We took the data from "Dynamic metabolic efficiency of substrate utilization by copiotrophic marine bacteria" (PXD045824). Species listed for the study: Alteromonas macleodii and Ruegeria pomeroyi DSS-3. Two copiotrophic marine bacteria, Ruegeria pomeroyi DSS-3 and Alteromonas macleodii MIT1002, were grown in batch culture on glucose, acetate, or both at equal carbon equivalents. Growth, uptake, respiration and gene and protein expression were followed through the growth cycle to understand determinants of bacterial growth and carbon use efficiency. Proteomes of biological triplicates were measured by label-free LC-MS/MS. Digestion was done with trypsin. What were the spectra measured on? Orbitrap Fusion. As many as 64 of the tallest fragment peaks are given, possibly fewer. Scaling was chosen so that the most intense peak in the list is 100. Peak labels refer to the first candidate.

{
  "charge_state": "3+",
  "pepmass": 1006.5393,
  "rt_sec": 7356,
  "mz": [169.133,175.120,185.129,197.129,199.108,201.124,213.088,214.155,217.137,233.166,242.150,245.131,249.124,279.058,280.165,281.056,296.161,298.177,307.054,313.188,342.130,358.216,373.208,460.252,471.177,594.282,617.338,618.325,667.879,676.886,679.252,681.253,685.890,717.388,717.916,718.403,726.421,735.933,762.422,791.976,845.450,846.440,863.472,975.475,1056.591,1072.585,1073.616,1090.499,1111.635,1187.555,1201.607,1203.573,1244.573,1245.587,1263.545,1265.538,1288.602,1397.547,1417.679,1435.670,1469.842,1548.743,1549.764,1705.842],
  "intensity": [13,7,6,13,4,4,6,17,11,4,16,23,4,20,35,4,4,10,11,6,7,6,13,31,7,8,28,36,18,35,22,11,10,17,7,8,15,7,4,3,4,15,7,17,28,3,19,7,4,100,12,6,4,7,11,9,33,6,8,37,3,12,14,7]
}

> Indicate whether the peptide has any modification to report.
No modifications to list.

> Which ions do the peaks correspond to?
y1 175.12, y4 460.25, y6 618.33, y7 717.39, y8 846.44, y9 975.48, y10 1090.50, y11 1187.56, y11(2+) 594.28, y12 1288.60, y13 1435.67, y14 1548.74, b2 242.15, b3 313.19, b8 762.42, b9 863.47, b11 1073.62, b14(2+) 685.89, b15 1469.84, b16(2+) 791.98, y13-H2O 1417.68, b3-NH3 296.16, b8-NH3(2+) 373.21, b9-H2O 845.45, b11-NH3 1056.59, b14-H2O(2+) 676.89, b15-H2O(2+) 726.42, a2 214.16, internal-PV-CO 169.13, internal-IA 185.13, internal-PV 197.13, internal-TP 199.11, internal-VT 201.12, internal-PD 213.09, internal-FT 249.12, internal-PVT-H2O 280.17, internal-PVT 298.18, internal-PDE 342.13

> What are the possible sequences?
  QIAAAGLHTPLPVTVLFTPDEEVGTPSTR, 99%

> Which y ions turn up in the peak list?
y1, y4, y6, y7, y8, y9, y10, y11, y12, y13 and y14.

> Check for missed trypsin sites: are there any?
There are none.

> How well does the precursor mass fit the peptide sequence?
Theoretical m/z 1006.5363; mass error +3.0 ppm.

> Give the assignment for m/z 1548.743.
m/z 1548.743: y14, the last 14 residues (LFTPDEEVGTPSTR), charge 1+.